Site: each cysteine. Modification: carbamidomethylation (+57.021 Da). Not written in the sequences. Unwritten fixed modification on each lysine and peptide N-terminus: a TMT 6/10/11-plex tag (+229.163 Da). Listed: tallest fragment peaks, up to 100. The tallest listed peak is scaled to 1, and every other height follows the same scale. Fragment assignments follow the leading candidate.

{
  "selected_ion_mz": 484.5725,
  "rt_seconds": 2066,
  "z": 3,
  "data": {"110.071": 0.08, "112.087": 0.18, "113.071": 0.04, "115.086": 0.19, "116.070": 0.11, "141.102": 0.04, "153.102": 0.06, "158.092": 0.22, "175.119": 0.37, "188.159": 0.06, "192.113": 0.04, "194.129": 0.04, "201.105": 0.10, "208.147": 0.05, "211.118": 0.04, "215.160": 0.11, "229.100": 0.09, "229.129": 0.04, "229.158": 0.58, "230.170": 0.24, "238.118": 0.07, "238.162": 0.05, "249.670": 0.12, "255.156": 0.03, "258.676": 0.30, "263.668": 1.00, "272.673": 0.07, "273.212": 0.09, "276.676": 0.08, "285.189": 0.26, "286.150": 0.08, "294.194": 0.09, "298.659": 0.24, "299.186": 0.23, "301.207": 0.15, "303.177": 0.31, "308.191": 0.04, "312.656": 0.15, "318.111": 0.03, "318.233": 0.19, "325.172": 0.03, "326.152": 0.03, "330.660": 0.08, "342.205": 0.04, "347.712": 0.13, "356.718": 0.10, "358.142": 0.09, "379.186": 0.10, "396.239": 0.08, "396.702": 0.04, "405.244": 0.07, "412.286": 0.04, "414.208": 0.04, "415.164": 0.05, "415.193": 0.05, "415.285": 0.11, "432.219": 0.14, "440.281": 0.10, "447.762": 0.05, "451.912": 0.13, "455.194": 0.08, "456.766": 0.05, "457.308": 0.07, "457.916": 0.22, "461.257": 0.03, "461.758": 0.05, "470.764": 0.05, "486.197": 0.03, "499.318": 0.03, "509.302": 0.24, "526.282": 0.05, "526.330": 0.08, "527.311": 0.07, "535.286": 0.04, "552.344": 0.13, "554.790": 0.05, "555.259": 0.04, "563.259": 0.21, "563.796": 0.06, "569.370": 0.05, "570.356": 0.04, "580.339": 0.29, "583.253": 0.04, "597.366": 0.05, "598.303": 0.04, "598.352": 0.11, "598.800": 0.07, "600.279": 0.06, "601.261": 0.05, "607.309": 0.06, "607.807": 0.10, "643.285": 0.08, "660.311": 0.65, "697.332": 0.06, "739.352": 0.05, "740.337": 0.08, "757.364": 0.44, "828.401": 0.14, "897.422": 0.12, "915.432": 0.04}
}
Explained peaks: y1 175.119, y3 303.177, y4 432.219, y5 563.259, y6 660.311, y6++ 330.660, y7 757.364, y7++ 379.186, y8 828.401, b1 301.207, b2 457.308, b2++ 229.158, b3++ 312.656, b5++ 396.702, y1-NH3 158.092, y2-NH3 229.129, y3-NH3 286.150, y4-H2O 414.208, y4-NH3 415.193, y6-NH3 643.285, y7-H2O 739.352, y7-NH3 740.337, y9-H3PO4 897.422, b2-NH3 440.281, b3-H3PO4 526.330, b3-H3PO4++ 263.668, b4-H3PO4 597.366, b4-H3PO4++ 299.186, b5-H3PO4++ 347.712, b6-H3PO4++ 396.239, b7-H3PO4++ 461.758, b8-H3PO4++ 526.282, b9-H3PO4++ 554.790, a1 273.212, parent-H3PO4+++ 451.912, int PM-CO 201.105, int PM 229.100, int MEG 318.111, int PPM 326.152, int PME 358.142, int PMEG 415.164, int PPME 455.194, int PMEGA 486.197, int PPMEGA 583.253, imm R-NH3 112.087, whole tag 230.170
Match: ARS(ph)APPMEGAR [99%]
Calculated monoisotopic mass: 1450.6955 Da; Precursor mass error: +0.1 ppm; Share of listed intensity explained: 60%; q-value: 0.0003; Source protein: Prostate tumor-overexpressed gene 1 protein (PTOV1, Q86YD1); Residues the ladder does not order: G9-A10

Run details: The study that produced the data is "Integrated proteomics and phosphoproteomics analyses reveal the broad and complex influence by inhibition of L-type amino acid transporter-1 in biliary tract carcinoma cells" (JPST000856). Taxonomy: Homo sapiens. The protein sample was treated with trypsin for digestion. For these measurements the instrument was Q Exactive.